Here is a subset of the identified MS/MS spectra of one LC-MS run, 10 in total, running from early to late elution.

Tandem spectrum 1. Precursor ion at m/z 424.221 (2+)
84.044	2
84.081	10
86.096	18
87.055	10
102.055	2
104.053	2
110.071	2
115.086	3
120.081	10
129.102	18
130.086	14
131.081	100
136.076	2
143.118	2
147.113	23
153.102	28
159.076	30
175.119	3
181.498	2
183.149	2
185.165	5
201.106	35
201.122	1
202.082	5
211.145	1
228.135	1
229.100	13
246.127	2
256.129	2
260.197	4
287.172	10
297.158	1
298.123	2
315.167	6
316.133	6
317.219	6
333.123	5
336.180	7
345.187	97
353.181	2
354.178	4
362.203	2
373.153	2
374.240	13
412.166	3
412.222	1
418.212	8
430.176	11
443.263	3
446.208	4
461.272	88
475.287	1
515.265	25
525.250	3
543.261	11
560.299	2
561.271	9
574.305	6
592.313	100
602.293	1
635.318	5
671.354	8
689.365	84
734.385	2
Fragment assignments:
131.081: a_2
592.313: y_6
345.187: y_7(2+)
461.272: y_5
689.365: y_7
201.106: int PM-CO
159.076: b_2
147.113: y_1
86.096: imm(L/I)
129.102: y_1-H2O
130.086: y_1-NH3
229.100: int PM
374.240: y_4
430.176: int PMSGG
543.261: int PMSGGI
84.081: imm(K-NH3)
671.354: y_7-H2O
336.180: y_7-H2O(2+)
317.219: y_3
315.167: int SGGI
316.133: int PMS
574.305: y_6-H2O
202.082: int SGG
333.123: int MSGG
260.197: y_2
443.263: y_5-H2O
256.129: b_3
104.053: imm(M)
373.153: int PMSG
298.123: int PMS-H2O
228.135: a_3
What it could be: {"SAPMSGGIK": 0.99}
PTMs: none | Intensity explained: 82%

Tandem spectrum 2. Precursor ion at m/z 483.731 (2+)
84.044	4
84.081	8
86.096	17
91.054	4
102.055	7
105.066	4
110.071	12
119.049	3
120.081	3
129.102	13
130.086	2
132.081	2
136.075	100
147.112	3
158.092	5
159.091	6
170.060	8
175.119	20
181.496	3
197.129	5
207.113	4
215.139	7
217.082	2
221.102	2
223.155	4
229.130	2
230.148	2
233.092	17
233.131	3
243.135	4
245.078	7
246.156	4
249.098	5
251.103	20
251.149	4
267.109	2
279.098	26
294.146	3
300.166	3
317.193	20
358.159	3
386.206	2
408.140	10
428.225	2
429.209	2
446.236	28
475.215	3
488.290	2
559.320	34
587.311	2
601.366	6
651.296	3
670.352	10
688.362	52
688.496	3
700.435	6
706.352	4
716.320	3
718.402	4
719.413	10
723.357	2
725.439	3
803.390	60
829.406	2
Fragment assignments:
136.075: imm(Y)
803.390: y_7
688.362: y_6
559.320: y_5
446.236: y_4
279.098: b_2
175.119: y_1
317.193: y_3
251.103: a_2
86.096: imm(L/I)
670.352: y_6-H2O
408.140: b_3
245.078: int DE
215.139: int EL-CO
102.055: imm(E)
158.092: y_1-NH3
246.156: y_2
84.044: imm(E-H2O)
243.135: int EL
300.166: y_3-NH3
475.215: prec-NH3(2+)
358.159: int DEL
229.130: y_2-NH3
428.225: y_4-H2O
217.082: int DE-CO
429.209: y_4-NH3
What it could be: {"YDELEAAR": 0.99}
PTMs: none | Intensity explained: 72% | Protein's organism: Toxoplasma gondii

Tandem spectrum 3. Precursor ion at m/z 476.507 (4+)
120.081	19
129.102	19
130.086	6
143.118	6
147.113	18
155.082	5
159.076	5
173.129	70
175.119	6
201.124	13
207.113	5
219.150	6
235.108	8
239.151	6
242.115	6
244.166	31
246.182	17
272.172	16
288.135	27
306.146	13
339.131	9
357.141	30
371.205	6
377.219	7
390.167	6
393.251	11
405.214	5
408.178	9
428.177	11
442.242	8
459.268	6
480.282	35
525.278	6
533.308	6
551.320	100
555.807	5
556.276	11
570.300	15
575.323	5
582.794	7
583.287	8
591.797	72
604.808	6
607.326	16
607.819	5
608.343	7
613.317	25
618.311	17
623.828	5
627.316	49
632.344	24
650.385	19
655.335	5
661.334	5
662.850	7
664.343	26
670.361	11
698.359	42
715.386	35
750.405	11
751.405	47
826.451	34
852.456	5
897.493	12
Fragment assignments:
551.320: y_5
591.797: b_11(2+)
627.316: b_12(2+)
698.359: b_6
480.282: y_4
826.451: b_7
357.141: int PGSD
288.135: int ASF-H2O
650.385: y_6
120.081: b_2-NH3(2+)
129.102: y_1-H2O
147.113: y_1
618.311: b_12-H2O(2+)
246.182: y_2
570.300: b_5
306.146: int ASF
670.361: a_6
393.251: y_3
428.177: int PGSDA
583.287: b_11-NH3(2+)
442.242: b_4
235.108: int SF
582.794: b_11-H2O(2+)
525.278: b_10-H2O(2+)
239.151: b_2-NH3
242.115: int PGS
533.308: y_5-H2O
371.205: b_3
130.086: y_1-NH3
155.082: int PG
159.076: int AS
405.214: b_7-NH3(2+)
207.113: int SF-CO
What it could be: {"VRDAQQKPGSDAVASFVK": 0.99}
PTMs: none | Intensity explained: 59% | Protein's organism: Toxoplasma gondii

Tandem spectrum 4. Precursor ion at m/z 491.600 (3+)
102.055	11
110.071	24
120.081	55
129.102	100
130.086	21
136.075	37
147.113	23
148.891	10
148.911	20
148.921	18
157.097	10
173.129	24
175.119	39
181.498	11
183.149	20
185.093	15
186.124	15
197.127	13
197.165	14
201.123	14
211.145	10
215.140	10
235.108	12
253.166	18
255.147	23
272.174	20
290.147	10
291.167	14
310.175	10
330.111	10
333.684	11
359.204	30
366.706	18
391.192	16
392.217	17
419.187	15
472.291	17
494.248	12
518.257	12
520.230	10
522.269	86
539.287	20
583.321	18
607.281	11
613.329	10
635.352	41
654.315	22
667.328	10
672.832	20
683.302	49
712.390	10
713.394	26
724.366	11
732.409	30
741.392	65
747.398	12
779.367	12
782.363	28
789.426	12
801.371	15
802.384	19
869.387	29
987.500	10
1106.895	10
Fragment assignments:
522.269: y_4
741.392: b_7
635.352: y_5
175.119: y_1
136.075: imm(Y)
359.204: y_3
732.409: y_6
713.394: a_7
255.147: y_2-NH3
272.174: y_2
366.706: y_6(2+)
583.321: b_5
253.166: b_2-NH3
789.426: y_7
724.366: b_7-NH3
333.684: b_6-H2O(2+)
102.055: imm(E)
What it could be: {"LRPSETGPLYSPR": 0.99}
PTMs: none | Intensity explained: 36% | Protein's organism: Toxoplasma gondii
Looks chimeric with: KLEDGKFDFTGSK [z=3] - y_1 147.113, y_3 291.167, y_4 392.217, y_5 539.287, y_6 654.315

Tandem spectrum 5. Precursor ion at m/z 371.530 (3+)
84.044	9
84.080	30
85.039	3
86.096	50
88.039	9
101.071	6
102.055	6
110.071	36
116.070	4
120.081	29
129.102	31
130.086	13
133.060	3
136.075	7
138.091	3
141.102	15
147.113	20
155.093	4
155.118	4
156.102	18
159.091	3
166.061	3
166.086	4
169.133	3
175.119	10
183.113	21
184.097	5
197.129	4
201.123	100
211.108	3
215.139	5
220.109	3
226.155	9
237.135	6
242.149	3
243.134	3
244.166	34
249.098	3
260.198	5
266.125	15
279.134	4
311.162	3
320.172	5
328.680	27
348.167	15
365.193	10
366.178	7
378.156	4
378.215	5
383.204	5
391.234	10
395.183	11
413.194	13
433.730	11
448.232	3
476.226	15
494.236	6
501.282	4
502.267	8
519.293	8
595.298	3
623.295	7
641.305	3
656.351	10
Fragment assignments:
201.123: a_2
86.096: imm(L/I)
110.071: imm(H)
244.166: y_2
129.102: y_1-H2O
84.080: imm(K-NH3)
120.081: imm(F)
328.680: y_5(2+)
147.113: y_1
348.167: int EVH-H2O
266.125: int HQ
413.194: int HQF
130.086: y_1-NH3
433.730: y_7-H2O(2+)
365.193: int VHQ
656.351: y_5
391.234: y_3
84.044: imm(E-H2O)
88.039: a_1
226.155: y_2-H2O
519.293: y_4
502.267: y_4-NH3
366.178: int EVH
102.055: imm(E)
237.135: int VH
494.236: int EVHQ
101.071: imm(Q)
378.215: y_6(2+)
215.139: int IE-CO
501.282: y_4-H2O
243.134: int IE
211.108: b_2-H2O
What it could be: {"DIEVHQFPK": 0.99}
PTMs: none | Intensity explained: 74% | Protein's organism: Toxoplasma gondii

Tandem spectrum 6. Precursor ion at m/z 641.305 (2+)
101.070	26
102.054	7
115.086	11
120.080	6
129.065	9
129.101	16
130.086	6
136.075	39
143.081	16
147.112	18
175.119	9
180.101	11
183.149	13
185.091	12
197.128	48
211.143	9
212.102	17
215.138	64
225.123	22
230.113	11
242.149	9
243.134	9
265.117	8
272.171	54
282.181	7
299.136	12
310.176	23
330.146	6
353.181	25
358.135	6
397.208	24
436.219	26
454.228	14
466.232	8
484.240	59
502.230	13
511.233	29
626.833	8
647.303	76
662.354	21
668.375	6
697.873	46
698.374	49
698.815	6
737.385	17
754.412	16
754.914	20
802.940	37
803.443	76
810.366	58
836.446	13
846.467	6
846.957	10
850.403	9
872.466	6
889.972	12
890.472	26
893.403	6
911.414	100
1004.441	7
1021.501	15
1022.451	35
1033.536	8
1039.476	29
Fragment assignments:
911.414: y_7
647.303: y_5
215.138: a_2
484.240: y_4
810.366: y_6
136.075: imm(Y)
1022.451: y_8-NH3
1039.476: y_8
511.233: y_8-H2O(2+)
101.070: imm(Q)
353.181: b_3-H2O
397.208: y_3
310.176: y_2
225.123: b_2-H2O
147.112: y_1
212.102: int QT-H2O
129.101: y_1-H2O
454.228: b_4-H2O
230.113: int QT
243.134: b_2
242.149: int LQ
265.117: int TY
466.232: y_4-H2O
102.054: a_1
130.086: y_1-NH3
893.403: y_7-H2O
What it could be: {"ELQTYYSSYK": 0.99}
PTMs: none | Intensity explained: 52% | Protein's organism: Toxoplasma gondii

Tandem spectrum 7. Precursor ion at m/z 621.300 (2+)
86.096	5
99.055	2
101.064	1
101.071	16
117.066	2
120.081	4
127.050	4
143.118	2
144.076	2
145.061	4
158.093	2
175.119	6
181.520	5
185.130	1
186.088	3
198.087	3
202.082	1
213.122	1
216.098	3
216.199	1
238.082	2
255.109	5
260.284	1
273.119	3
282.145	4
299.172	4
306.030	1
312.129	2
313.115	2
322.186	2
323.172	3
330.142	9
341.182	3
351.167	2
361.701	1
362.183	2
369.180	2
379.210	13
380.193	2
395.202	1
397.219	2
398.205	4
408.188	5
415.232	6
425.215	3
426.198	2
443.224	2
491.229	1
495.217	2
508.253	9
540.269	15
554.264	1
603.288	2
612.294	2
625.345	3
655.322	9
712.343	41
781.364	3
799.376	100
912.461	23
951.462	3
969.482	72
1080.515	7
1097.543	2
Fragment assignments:
799.376: y_7
969.482: y_9
712.343: y_6
912.461: y_8
101.071: imm(Q)
540.269: y_10-H2O(2+)
379.210: y_3
330.142: b_4
655.322: y_5
508.253: y_4
1080.515: y_10-NH3
175.119: y_1
415.232: a_5
86.096: imm(L/I)
255.109: b_3-H2O
145.061: b_2
127.050: b_2-H2O
120.081: imm(F)
299.172: int QGL
425.215: b_5-H2O
186.088: int QG
781.364: y_7-H2O
273.119: b_3
216.098: int SQ
198.087: int SQ-H2O
1097.543: y_10
426.198: b_5-NH3
313.115: b_4-NH3
117.066: a_2
443.224: b_5
362.183: y_3-NH3
322.186: y_2
312.129: b_4-H2O
158.093: y_1-NH3
612.294: prec-H2O(2+)
491.229: y_4-NH3
What it could be: {"GSQGLSGFEGFR": 0.99}
PTMs: none | Intensity explained: 86% | Protein's organism: Toxoplasma gondii

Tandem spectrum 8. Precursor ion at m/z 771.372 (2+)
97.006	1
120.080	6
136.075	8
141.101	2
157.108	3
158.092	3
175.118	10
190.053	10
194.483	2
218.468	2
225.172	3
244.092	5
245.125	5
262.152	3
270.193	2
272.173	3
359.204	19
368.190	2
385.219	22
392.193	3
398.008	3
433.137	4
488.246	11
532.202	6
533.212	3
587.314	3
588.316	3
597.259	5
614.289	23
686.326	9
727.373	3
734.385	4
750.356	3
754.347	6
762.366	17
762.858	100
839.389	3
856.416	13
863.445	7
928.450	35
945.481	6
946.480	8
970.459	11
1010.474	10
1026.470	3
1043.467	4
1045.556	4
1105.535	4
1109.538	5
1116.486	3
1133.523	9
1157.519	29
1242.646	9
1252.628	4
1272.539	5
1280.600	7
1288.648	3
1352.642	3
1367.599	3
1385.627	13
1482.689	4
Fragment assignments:
762.858: prec-NH3(2+)
928.450: y_7
1157.519: y_9
614.289: b_5
385.219: b_3
762.366: prec-H2O(2+)
856.416: b_7
1385.627: y_11
970.459: b_8
175.118: y_1
686.326: y_5
1133.523: b_9
136.075: imm(Y)
1280.600: b_10
120.080: imm(F)
597.259: b_5-NH3
245.125: y_2-NH3
1272.539: y_10
244.092: int EN
1043.467: y_8
727.373: b_6
392.193: y_3-NH3
157.108: y_1-H2O
158.092: y_1-NH3
839.389: b_7-NH3
1116.486: b_9-NH3
262.152: y_2
368.190: b_3-NH3
270.193: b_2
What it could be: {"RLDNDLENYFSR": 0.99}
PTMs: none | Intensity explained: 69% | Protein's organism: Toxoplasma gondii

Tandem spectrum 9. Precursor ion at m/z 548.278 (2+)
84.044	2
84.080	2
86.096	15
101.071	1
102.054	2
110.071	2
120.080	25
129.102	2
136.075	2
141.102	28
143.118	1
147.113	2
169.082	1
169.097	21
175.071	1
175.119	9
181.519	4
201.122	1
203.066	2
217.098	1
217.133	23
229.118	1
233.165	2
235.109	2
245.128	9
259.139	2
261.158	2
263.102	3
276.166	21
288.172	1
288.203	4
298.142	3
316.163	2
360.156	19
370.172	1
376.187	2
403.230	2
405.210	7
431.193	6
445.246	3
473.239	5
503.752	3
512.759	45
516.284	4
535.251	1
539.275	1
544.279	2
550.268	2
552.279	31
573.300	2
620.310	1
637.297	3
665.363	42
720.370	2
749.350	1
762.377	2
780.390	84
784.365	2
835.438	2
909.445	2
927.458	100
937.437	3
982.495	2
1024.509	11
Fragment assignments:
927.458: y_7
780.390: y_6
512.759: y_8(2+)
665.363: y_5
552.279: y_4
141.102: a_2
120.080: imm(F)
217.133: int PF-CO
169.097: b_2
276.166: y_2
360.156: int PFD
86.096: imm(L/I)
1024.509: y_8
245.128: int PF
175.119: y_1
405.210: y_3
431.193: b_4
473.239: int PFDL
516.284: a_5
263.102: int FD
503.752: y_8-H2O(2+)
316.163: b_3
376.187: int FDL
259.139: y_2-NH3
544.279: b_5
235.109: int FD-CO
909.445: y_7-H2O
762.377: y_6-H2O
84.044: imm(E-H2O)
233.165: int LF-CO
102.054: imm(E)
261.158: int LF
749.350: int PFDLFE
229.118: int DL
620.310: int PFDLF
539.275: prec-H2O(2+)
288.172: a_3
201.122: int DL-CO
535.251: y_4-NH3
What it could be: {"APFDLFETR": 0.99}
PTMs: none | Intensity explained: 91% | Protein's organism: Toxoplasma gondii

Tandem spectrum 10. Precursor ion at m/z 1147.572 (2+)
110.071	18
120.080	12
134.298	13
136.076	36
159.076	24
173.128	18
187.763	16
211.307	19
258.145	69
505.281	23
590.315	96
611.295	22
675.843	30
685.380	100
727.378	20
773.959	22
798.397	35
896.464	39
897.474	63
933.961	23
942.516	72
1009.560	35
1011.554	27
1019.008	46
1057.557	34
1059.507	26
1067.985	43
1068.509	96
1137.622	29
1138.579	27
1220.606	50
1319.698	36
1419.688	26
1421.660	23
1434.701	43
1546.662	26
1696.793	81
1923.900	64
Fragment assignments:
685.380: y_5
1696.793: y_13
942.516: y_7
258.145: b_3
1923.900: y_16
1220.606: y_9
1019.008: y_17(2+)
1434.701: y_11
136.076: imm(Y)
1057.557: y_8
1138.579: prec-H2O(2+)
159.076: b_2
933.961: y_15(2+)
120.080: imm(F)
What it could be: {"SAVIGGIFDDVYDKEPWNLR": 0.99}
PTMs: none | Intensity explained: 46% | Protein's organism: Toxoplasma gondii

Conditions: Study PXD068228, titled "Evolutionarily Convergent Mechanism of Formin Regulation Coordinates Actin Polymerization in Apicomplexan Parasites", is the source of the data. Taxonomy: Toxoplasma gondii ME49. Experimental condition: strain: ME49; extract: in-gel tryptic digest. The digestion used trypsin. For these measurements the instrument was Orbitrap Eclipse.